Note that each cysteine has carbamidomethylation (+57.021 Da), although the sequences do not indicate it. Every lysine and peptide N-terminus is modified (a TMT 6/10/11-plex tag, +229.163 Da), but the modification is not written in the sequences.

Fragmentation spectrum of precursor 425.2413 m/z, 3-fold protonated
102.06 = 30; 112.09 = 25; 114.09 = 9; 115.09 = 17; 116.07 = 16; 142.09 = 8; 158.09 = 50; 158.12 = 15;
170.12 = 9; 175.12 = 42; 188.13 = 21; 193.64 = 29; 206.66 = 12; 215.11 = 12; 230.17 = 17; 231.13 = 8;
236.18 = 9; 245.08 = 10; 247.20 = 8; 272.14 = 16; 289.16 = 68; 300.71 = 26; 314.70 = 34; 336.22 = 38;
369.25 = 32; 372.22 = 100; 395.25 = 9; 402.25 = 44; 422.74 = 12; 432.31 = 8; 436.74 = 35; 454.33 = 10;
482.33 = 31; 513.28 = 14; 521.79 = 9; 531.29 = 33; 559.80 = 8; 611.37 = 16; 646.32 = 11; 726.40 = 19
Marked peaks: y(1) (175.12) | y(3) (289.16) | y(4) (402.25) | y(5) (531.29) | y(6) (646.32) | b(1)^2+ (193.64) | b(3)^2+ (314.70) | b(4)^2+ (372.22) | b(5)^2+ (436.74) | b(7)^2+ (521.79) | y(1)-NH3 (158.09) | y(2)-NH3 (215.11) | y(3)-NH3 (272.14) | y(5)-H2O (513.28) | b(2)-NH3 (482.33) | b(3)-NH3 (611.37) | b(4)-NH3 (726.40) | internal ED (245.08) | immonium E (102.06) | immonium R-NH3 (112.09) | whole tag (230.17)
Possible identities:
* RLEDELGGR (99%)
Theoretical neutral mass: 1272.6989 Da; Intensity explained: 70%; Backbone bonds with an ion: 7 of 8; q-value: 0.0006; Protein match: Vacuolar protein sorting-associated protein 16 homolog (Vps16, Q920Q4); Protein positions: 682-690; Neutral mass: 1272.702 Da

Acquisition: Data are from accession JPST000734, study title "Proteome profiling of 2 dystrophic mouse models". organism=Mus musculus. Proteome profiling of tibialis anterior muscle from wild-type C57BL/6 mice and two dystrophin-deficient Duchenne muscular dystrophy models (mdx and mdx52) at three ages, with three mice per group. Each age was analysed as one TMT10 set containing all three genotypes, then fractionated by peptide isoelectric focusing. Experimental condition: strain: C57BL/6 background; material: tibialis anterior muscle; health: mixed: healthy and Duchenne muscular dystrophy models; time: 80 weeks of age; multiplexed genotypes: wild type, mdx, mdx52 (3 mice each); fraction: IEF fraction 56. The protease used was trypsin. The mass spectrometer used was Q Exactive, with HCD as the fragmentation method.